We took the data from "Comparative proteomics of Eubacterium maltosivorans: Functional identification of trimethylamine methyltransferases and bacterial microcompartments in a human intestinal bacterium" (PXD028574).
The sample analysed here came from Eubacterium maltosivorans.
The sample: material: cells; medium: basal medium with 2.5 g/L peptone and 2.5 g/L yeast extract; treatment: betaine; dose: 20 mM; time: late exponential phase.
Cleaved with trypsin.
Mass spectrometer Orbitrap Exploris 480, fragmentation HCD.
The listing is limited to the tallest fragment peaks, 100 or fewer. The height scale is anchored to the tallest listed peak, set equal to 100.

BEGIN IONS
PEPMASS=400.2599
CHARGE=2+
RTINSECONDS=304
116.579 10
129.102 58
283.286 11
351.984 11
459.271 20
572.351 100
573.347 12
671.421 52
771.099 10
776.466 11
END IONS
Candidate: KVIINGR (near certain, 99%)
Chemical formula: C35H66N12O9
Calculated mass: 798.5076 Da
Error: -2.9 ppm
Bond coverage: 3 of 6
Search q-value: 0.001
Order not fixed by the main ion series: I4-R7
Fragment ions:
- y4, 459.271
- y5, 572.351
- y6, 671.421